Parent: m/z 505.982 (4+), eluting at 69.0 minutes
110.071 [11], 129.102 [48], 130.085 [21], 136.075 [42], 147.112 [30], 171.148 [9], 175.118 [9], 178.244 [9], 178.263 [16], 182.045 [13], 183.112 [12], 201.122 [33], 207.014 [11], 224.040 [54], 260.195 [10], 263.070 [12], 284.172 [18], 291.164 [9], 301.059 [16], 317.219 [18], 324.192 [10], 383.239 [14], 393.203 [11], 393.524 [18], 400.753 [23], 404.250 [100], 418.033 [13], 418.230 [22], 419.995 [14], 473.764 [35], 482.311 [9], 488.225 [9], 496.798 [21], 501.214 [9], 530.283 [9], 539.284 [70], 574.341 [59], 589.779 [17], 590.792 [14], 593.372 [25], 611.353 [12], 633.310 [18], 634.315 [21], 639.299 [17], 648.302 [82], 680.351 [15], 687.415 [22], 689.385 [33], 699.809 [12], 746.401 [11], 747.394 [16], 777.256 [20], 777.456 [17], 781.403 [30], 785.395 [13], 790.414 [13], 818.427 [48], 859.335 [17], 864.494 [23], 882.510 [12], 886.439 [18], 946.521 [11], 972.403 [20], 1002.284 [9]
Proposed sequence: [+42.0106]-ADYESHNLYTC[+71.0371]EVVHK
P(correct): 0.35
Also possible: anything else [0.65]
Precursor neutral mass: 2019.899 Da
Ions assigned:
m/z 110.071: H immonium
m/z 129.102: y1-H2O
m/z 130.085: y1-NH3
m/z 136.075: Y immonium
m/z 147.112: y1
m/z 284.172: y2
m/z 383.239: y3
m/z 393.203: y6++
m/z 482.311: y4
m/z 611.353: y5
m/z 785.395: y6
m/z 859.335: b7
m/z 886.439: y7
m/z 972.403: b8

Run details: Digestion was done with trypsin. Fragmentation technique: HCD.